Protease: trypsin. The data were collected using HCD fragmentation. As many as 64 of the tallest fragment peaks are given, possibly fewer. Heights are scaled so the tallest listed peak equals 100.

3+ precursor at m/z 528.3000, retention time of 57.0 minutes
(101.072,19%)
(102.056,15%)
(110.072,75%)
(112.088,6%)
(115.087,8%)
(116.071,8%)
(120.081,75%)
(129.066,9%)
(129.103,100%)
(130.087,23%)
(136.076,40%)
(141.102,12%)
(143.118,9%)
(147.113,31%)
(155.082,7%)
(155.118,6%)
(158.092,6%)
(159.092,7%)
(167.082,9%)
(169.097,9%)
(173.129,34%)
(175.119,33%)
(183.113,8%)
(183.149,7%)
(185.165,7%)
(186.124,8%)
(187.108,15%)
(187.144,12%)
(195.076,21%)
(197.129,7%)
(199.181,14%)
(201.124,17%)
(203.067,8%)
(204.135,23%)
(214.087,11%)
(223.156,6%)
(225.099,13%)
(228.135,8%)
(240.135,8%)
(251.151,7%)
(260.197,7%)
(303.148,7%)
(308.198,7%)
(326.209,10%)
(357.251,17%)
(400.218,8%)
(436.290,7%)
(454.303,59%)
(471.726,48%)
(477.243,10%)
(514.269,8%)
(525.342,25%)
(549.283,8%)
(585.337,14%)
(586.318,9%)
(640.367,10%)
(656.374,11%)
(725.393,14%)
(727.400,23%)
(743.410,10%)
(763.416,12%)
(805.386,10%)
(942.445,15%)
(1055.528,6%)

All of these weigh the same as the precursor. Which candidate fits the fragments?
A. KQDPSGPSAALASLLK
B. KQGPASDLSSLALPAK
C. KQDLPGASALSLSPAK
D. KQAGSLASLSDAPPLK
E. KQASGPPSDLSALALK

Selected: D, KQAGSLASLSDAPPLK.

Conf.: near certain, 99%
Annotation: 101.072 (Q immonium), 129.103 (y1-H2O), 130.087 (y1-NH3), 147.113 (y1), 240.135 (b2-NH3), 260.197 (y2), 308.198 (int PPL), 357.251 (y3), 436.290 (y4-H2O), 454.303 (y4), 525.342 (y5), 585.337 (b6), 640.367 (y6), 656.374 (b7), 725.393 (b8-H2O), 727.400 (y7), 743.410 (b8)